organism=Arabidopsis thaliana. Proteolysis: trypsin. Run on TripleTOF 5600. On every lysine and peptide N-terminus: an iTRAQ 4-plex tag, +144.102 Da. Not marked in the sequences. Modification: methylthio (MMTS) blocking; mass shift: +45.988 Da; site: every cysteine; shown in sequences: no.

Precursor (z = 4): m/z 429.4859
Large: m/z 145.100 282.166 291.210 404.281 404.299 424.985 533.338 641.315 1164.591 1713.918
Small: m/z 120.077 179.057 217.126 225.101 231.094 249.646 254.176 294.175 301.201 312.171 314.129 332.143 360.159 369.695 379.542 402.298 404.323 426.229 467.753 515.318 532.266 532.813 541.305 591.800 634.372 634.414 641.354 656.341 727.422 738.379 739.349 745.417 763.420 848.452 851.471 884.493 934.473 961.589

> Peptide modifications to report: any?
No reportable modification.

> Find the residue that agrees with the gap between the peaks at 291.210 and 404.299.
gap=113.089; residue=leucine or isoleucine (L/I); residue mass=113.084

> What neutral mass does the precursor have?
In daltons, 1713.914, from (m/z − 1.00728) × 4.

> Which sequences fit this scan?
HPFDPLTETELK
How sure: 99%
Also possible: none

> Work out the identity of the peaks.
291.210 y1, 404.299 y2, 533.338 y3, 763.420 y5, 282.166 b1, 641.315 b4, 738.379 b5, 369.695 b5++, 426.229 b6++, 591.800 b9++, 745.417 y5-H2O, 934.473 b7-H2O, 467.753 b7-H2O++, 532.266 b8-H2O++, 1164.591 b9-H2O, 254.176 a1, 424.985 prec-H2O++++, 332.143 int(TET)

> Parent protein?
Amine oxidase [copper-containing] alpha 2, peroxisomal (CuAOalpha2, F4IAX0), residues 27 to 38 (not unique: other genes encoding it, 8).